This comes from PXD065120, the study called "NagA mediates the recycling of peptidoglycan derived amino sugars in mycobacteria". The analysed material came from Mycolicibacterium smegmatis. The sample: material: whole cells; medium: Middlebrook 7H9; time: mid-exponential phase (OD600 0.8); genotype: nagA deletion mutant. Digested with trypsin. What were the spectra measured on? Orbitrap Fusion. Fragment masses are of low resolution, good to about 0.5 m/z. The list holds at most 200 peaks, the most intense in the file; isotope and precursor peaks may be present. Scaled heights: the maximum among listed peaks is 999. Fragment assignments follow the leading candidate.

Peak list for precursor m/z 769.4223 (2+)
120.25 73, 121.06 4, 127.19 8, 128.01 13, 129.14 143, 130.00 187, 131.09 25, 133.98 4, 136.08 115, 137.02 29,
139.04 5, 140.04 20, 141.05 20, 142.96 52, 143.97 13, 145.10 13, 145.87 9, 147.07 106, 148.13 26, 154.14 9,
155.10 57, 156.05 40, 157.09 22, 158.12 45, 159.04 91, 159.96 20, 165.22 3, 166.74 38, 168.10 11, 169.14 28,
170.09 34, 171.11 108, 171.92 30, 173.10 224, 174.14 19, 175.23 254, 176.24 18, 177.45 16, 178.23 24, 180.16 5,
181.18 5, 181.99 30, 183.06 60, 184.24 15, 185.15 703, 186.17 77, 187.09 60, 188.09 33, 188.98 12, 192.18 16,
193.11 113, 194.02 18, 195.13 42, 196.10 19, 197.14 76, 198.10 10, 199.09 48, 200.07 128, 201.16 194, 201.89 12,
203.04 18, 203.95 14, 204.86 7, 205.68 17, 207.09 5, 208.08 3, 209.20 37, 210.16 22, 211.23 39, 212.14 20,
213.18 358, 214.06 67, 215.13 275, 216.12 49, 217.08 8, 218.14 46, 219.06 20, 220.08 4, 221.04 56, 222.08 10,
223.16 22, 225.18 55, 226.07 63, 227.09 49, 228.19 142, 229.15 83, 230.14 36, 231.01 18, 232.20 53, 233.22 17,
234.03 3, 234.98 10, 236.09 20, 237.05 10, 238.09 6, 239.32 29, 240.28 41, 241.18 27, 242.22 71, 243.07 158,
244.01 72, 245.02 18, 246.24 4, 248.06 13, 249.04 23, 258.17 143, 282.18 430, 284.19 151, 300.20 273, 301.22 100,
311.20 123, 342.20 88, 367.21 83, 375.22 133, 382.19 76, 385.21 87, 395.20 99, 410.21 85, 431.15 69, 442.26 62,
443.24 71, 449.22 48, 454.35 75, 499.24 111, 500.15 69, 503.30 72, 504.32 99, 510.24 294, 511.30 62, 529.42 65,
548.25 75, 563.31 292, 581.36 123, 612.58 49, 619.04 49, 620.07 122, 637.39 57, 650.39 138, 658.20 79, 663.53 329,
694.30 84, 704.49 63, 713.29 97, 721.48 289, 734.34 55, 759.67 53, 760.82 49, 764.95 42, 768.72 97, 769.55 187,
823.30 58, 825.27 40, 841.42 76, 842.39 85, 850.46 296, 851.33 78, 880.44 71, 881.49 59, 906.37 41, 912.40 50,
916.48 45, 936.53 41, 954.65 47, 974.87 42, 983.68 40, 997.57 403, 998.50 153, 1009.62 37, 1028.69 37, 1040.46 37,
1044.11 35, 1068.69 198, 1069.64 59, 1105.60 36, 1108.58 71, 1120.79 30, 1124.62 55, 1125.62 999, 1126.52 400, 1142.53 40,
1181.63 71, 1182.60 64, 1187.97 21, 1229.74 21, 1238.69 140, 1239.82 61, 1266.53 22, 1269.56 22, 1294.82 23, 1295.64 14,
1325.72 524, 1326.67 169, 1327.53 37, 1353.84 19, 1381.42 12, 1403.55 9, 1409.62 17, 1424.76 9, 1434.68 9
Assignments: 175.23 = y1; 375.22 = y3; 503.30 = y4; 650.39 = y5; 721.48 = y6; 850.46 = y7; 997.57 = y8; 499.24 = y8^2; 1068.69 = y9; 1125.62 = y10; 563.31 = y10^2; 1238.69 = y11; 620.07 = y11^2; 1325.72 = y12; 663.53 = y12^2; 213.18 = b2; 300.20 = b3; 158.12 = y1-17; 1108.58 = y10-17; 195.13 = b2-18; 282.18 = b3-18; 185.15 = a2; 442.26 = a5; 851.33 = y7 iso1; 998.50 = y8 iso1; 1069.64 = y9 iso1; 1126.52 = y10 iso1; 1239.82 = y11 iso1; 1326.67 = y12 iso1
Proposed sequence: IVSIGAFEAFKAER
Match probability: 99%
PTMs: none
Matched intensity: 45%
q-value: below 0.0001
Protein: Methoxy mycolic acid synthase 1 (MSMEG_0913, A0QQX8)
Protein's organism: Mycolicibacterium smegmatis
Measured neutral mass: 1536.830 Da
Residues the ladder does not order: I1-V2, A12-E13